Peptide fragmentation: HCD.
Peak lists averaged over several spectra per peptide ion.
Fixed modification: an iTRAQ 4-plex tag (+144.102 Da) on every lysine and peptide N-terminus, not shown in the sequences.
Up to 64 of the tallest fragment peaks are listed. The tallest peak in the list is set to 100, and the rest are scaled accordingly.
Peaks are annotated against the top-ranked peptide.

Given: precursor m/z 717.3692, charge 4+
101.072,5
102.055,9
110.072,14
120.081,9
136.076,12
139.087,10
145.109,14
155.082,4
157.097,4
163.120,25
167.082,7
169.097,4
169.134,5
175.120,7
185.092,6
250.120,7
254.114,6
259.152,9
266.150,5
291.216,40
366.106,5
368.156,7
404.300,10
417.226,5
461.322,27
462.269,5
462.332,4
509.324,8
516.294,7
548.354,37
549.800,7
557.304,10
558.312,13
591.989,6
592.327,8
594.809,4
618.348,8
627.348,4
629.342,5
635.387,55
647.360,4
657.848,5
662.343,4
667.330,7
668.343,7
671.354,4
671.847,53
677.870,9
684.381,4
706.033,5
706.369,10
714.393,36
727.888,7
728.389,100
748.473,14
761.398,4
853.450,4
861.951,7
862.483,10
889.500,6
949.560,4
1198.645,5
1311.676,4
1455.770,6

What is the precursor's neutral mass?
The value is 2865.448 Da, the product of (m/z − 1.00728) and 4.

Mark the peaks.
cleaved tag = 145.109, internal PG = 155.082, internal GV = 157.097, internal PS-18 = 167.082, internal PS = 185.092, b1 = 259.152, y1 = 291.216, internal PTS(+79.97) = 366.106, y2 = 404.300, b3 = 417.226, y3 = 461.322, y3+i = 462.332, b4 = 516.294, y4 = 548.354, y10-98(2+) = 558.312, b11(2+) = 594.809, y5 = 635.387, b13(2+) = 671.847, b14(2+) = 728.389, y6 = 748.473, b7 = 761.398, b17-98(2+) = 861.951, y8 = 949.560, b14 = 1455.770

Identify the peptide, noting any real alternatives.
NTGVSSASRPSPGIPTS(+79.97)PSNLSSGLK (0.90)

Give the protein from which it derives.
Regulation of nuclear pre-mRNA domain-containing protein 2 (Rprd2, Q6NXI6), residues 488 to 513.